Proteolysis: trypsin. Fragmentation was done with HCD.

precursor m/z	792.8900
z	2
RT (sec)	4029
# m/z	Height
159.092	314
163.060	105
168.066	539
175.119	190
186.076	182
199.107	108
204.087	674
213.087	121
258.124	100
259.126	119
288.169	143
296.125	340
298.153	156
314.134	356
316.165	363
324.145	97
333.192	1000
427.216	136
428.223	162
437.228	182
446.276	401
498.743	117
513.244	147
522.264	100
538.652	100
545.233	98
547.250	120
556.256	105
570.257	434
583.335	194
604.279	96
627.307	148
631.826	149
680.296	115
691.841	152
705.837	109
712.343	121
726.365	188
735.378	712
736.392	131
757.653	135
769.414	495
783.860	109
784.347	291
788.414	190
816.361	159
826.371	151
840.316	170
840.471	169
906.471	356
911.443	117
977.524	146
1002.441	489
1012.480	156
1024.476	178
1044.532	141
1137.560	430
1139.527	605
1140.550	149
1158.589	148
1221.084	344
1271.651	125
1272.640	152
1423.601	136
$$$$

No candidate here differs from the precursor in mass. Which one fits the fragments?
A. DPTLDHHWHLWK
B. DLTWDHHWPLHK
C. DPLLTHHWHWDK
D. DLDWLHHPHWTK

Candidate A: DPTLDHHWHLWK. Ion matches (b and y): 14 for A, 1 for B, 3 for C and 1 for D.

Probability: 0.99
Explained peaks: y2 333.192 | y3 446.276 | y4 583.335 | y5 769.414 | y6 906.471 | y7^2 522.264 | y9 1271.651 | y11^2 735.378 | b2 213.087 | b3 314.134 | b4 427.216 | b7 816.361 | b8 1002.441 | b9^2 570.257 | y2-NH3 316.165 | y8-H2O 1140.550 | y11-H2O^2 726.365 | b3-H2O 296.125 | internal PT 199.107 | internal HW 324.145 | internal WHL 437.228 | imm W 159.092